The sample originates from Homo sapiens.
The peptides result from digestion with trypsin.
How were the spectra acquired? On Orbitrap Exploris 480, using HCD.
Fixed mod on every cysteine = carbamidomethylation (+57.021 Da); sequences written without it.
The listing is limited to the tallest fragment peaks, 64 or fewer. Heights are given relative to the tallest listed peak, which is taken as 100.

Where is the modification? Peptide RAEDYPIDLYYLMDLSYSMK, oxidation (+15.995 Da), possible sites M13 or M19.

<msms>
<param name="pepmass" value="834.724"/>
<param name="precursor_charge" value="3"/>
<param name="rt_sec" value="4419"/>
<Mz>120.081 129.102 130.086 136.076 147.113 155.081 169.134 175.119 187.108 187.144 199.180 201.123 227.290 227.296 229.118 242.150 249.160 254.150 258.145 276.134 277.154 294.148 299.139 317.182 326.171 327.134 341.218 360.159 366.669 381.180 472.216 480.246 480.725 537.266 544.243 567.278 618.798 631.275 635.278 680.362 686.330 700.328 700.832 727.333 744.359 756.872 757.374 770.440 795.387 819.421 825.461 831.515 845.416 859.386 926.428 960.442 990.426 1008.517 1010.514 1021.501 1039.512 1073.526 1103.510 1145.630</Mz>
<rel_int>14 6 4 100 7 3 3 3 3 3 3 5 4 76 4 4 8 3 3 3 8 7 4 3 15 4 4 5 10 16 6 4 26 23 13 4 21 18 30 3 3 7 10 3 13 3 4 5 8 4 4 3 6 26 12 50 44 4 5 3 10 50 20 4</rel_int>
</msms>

M19 is the modified position, so the peptide reads RAEDYPIDLYYLMDLSYSM(ox)K. Placement on M19 fits y3 at 381.180, y5 at 631.275 and y7 at 859.386; placement on M13 does not.

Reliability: 0.99
What each peak is: {"y1-H2O": 129.102, "y1-NH3": 130.086, "imm. Y": 136.076, "y1": 147.113, "internal LS": 201.123, "internal ID": 229.118, "internal LY-CO": 249.160, "internal LY": 277.154, "y2": 294.148, "internal YY-CO": 299.139, "y3-CH4SO": 317.182, "internal PID": 326.171, "internal YY": 327.134, "internal LMD": 360.159, "b6++": 366.669, "y3": 381.180, "b4": 472.216, "y4-CH4SO": 480.246, "b8++": 480.725, "b9++": 537.266, "y4": 544.243, "y5-CH4SO": 567.278, "b10++": 618.798, "y5": 631.275, "b5": 635.278, "y6-CH4SO": 680.362, "b11++": 700.328, "b11++ 13C": 700.832, "y6-NH3": 727.333, "y6": 744.359, "b12++": 756.872, "b12++ 13C": 757.374, "y7-CH4SO": 795.387, "b7": 845.416, "y7": 859.386, "y8-CH4SO": 926.428, "b8": 960.442, "y8": 990.426, "y9-CH4SO": 1039.512, "b9": 1073.526, "y9": 1103.510}